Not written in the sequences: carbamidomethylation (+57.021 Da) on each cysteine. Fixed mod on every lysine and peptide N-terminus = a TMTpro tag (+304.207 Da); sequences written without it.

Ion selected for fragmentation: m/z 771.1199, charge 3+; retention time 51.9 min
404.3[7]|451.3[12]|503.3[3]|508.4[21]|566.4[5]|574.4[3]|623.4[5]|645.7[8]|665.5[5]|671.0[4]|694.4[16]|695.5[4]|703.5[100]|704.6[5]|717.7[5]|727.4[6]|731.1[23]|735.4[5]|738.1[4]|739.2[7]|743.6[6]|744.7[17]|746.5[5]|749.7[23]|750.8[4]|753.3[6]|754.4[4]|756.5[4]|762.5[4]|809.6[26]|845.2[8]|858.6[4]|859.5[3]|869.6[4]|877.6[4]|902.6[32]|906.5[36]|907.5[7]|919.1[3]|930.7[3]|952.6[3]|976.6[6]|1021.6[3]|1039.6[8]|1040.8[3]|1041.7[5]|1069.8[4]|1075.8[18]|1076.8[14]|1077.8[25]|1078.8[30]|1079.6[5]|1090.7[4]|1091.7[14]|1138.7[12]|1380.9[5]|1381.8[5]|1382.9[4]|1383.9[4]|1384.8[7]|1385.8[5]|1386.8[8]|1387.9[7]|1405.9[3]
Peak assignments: y1 451.3; y2 508.4; y3 623.4; y4 694.4; y6 906.5; y7 1021.6; y8^2 727.4; y11^2 869.6; y12^2 919.1; b3 574.4; b6 858.6; b8 1405.9; b8^2 703.5; b11^2 845.2; b12^2 902.6; y5 or b10^2 809.6; y4 M+1 695.5; y6 M+1 907.5
Leading candidate: GIVNAVKDPDAN(+0.98)GK
Probability correct: 99%
Modified residues: deamidation on N12 | Error: +0.6 ppm | Backbone bonds with an ion: 9 of 13 | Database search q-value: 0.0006 | Taxon: Homo sapiens | Neutral mass: 2310.338 Da | Residues the ladder does not order: G1-I2, N4-V6, P9-D10

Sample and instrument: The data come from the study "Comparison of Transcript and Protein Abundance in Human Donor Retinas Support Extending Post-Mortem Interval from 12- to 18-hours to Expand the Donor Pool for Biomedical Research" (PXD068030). This sample is of Homo sapiens origin. Experimental condition: material: retina (macular punch inferior to fovea); mixed in multiplex: post-mortem interval 12 h and 18 h, 7 donors; fraction: high pH fraction 28% acetonitrile. Proteins were subjected to digestion with trypsin. Mass spectrometer: Orbitrap Eclipse. Fragmentation method: CID. Fragment m/z values are accurate only to about 0.5.